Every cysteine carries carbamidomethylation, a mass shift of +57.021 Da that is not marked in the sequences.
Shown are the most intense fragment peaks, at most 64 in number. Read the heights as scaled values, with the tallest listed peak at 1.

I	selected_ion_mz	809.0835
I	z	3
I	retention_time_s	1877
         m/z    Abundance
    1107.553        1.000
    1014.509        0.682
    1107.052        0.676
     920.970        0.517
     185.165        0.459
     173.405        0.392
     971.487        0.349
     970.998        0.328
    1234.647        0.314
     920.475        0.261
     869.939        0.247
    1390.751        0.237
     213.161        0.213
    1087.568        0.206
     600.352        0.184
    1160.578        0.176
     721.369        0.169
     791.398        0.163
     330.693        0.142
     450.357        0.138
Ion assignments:
  600.352 y5
  1087.568 y10
  1234.647 y11
  1390.751 y13
  869.939 y16²⁺
  920.475 y17²⁺
  970.998 y18²⁺
  1014.509 y19²⁺
  1107.052 y21²⁺
  213.161 b2
  185.165 a2
  920.970 y17²⁺+i
  1107.553 y21²⁺+i
Proposed peptides:
  VLGQSTTGYQGVFTASDLSTHKK	0.90
Monoisotopic mass: 2424.2285 Da
Bonds covered: 9 of 22
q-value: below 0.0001
Taxon: Ferrimicrobium acidiphilum
Precursor neutral mass: 2424.229 Da
Order not fixed by the main ion series: V1-L2, G3-Q4, G8-Q10, G11-V12, T14-L18, S19-K23

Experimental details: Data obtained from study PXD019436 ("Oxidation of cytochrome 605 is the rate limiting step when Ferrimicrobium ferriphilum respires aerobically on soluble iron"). Sample from Ferrimicrobium acidiphilum DSM 19497. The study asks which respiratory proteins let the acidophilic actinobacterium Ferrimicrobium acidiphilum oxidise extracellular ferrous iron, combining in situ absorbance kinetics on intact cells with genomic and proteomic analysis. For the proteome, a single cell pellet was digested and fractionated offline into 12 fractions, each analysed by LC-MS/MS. Experimental condition: strain: DSM 19497; material: cells. Proteolysis was carried out with trypsin. Which instrument and fragmentation? Orbitrap Fusion and HCD.